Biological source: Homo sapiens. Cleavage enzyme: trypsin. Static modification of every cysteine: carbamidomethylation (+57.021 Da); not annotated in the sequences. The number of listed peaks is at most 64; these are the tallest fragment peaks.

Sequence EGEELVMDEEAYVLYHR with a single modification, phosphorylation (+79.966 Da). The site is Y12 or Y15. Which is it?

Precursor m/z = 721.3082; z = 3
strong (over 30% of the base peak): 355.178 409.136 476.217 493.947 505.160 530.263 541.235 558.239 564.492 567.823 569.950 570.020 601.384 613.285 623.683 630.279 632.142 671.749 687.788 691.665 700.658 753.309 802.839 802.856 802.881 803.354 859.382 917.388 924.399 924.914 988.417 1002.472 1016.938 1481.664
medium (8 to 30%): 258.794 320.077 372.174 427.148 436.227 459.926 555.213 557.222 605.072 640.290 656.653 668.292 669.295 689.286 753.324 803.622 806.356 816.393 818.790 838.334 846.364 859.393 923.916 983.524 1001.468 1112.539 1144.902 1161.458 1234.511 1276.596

Ion(s) y3+ at 555.213 and y4+ at 668.292: match for Y15, no match for Y12. Result: site Y15, EGEELVMDEEAYVLY[Phospho]HR.

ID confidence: 0.98
Peak assignments: 372.174 [internal EEL], 427.148 [b4-H2O+], 505.160 [internal MDEE], 555.213 [y3+], 558.239 [b5+], 630.279 [y9++], 668.292 [y4+], 687.788 [y10++], 753.309 [y11++], 802.839 [y12++], 859.382 [y13++], 923.916 [y14++], 988.417 [y15++], 1001.468 [y7+], 1002.472 [y7+ 13C], 1016.938 [y16++], 1161.458 [b10+]